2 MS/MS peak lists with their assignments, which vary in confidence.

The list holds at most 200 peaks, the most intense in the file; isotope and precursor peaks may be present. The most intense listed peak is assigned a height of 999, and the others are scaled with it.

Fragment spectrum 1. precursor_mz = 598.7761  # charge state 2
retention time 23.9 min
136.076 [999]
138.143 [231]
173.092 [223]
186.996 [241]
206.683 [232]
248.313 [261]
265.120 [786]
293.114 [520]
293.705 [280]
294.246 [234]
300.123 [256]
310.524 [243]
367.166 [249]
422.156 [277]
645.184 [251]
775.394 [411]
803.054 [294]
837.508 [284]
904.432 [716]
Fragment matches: 775.394 is y6; 904.432 is y7; 293.114 is b2; 422.156 is b3; 265.120 is a2; 136.076 is imm(Y)
Peptide: YEEEQLSWL
Estimated probability: 80%

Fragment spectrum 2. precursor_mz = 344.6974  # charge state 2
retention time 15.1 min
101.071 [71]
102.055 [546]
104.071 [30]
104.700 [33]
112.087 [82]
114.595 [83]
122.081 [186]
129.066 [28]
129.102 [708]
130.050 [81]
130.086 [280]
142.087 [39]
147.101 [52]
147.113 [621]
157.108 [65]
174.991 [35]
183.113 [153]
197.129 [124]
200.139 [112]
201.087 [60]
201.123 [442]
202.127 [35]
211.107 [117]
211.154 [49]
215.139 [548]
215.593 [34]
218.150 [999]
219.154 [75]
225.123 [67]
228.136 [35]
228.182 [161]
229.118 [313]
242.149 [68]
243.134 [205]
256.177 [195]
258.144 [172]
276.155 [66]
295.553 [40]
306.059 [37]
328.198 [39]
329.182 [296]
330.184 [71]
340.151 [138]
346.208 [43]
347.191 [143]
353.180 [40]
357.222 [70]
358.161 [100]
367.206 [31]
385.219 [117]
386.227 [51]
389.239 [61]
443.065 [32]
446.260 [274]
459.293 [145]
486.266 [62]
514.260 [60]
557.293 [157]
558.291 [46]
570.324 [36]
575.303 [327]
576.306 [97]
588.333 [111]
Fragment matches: 276.155 is y3; 446.260 is y5; 243.134 is b2; 557.293 is b6; 201.123 is y2-H2O; 258.144 is y3-H2O; 225.123 is b2-H2O; 102.055 is a1; 215.139 is a2; 228.136 is internal AVG; 202.127 is y2-H2O+i; 558.291 is b6+i
Peptide: ELAVGSL
Estimated probability: 55%

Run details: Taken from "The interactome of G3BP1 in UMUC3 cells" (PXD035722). The sample derives from Homo sapiens. Experimental condition: strain: UMUC3; material: immunoprecipitate from cell lysate; medium: minimum essential medium with nonessential amino acids, 10% FBS; extract: co-immunoprecipitation, SDS-PAGE gel, in-gel trypsin digest. Digestion was done with trypsin. Instrument used: Q Exactive. Fragmentation used: HCD.